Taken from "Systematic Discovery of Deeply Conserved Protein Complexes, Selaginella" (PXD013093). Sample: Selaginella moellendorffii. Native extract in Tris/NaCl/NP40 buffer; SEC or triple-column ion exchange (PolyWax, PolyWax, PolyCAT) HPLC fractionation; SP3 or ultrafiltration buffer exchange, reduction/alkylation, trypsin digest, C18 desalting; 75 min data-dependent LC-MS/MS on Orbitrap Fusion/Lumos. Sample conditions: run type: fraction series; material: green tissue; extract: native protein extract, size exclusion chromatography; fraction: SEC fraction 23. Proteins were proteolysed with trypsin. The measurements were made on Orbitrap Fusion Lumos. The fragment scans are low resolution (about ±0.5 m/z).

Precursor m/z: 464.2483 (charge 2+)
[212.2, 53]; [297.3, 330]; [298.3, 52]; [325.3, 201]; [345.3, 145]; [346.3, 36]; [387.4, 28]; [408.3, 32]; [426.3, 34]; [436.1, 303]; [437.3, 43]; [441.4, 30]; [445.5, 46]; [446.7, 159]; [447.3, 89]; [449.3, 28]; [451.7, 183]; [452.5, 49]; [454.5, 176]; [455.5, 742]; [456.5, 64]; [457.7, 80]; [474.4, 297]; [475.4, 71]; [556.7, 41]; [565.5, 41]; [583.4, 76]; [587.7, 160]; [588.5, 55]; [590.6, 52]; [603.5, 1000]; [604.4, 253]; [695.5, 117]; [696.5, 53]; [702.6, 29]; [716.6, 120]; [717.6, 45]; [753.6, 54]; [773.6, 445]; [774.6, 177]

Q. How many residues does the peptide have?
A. Peptide length = 9 residues.

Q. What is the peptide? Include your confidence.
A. GPGLEEGLR
Conf.: firm, 99%

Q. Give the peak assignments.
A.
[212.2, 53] [b3]; [297.3, 330] [n/a]; [298.3, 52] [n/a]; [325.3, 201] [b4]; [345.3, 145] [y3]; [346.3, 36] [n/a]; [387.4, 28] [y7(2+)]; [408.3, 32] [n/a]; [426.3, 34] [a5]; [436.1, 303] [y8(2+)]; [437.3, 43] [n/a]; [441.4, 30] [n/a]; [445.5, 46] [n/a]; [446.7, 159] [n/a]; [447.3, 89] [n/a]; [449.3, 28] [n/a]; [451.7, 183] [n/a]; [452.5, 49] [n/a]; [454.5, 176] [b5]; [455.5, 742] [parent-H2O(2+)]; [456.5, 64] [n/a]; [457.7, 80] [n/a]; [474.4, 297] [y4]; [475.4, 71] [y4 M+1]; [556.7, 41] [n/a]; [565.5, 41] [b6-H2O]; [583.4, 76] [b6]; [587.7, 160] [n/a]; [588.5, 55] [n/a]; [590.6, 52] [n/a]; [603.5, 1000] [y5]; [604.4, 253] [y5 M+1]; [695.5, 117] [n/a]; [696.5, 53] [n/a]; [702.6, 29] [n/a]; [716.6, 120] [y6]; [717.6, 45] [y6 M+1]; [753.6, 54] [b8]; [773.6, 445] [y7]; [774.6, 177] [y7 M+1]

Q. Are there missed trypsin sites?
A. Count: 0.

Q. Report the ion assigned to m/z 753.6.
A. m/z 753.6 is b8: the first 8 residues (GPGLEEGL), charge 1+.

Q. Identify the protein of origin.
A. 3-deoxy-8-phosphooctulonate synthase (SELMODRAFT_143805, D8R5P1), residues 50 to 58.

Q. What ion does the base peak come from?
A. m/z 603.5, ion y5, the last 5 residues (EEGLR), charge 1+.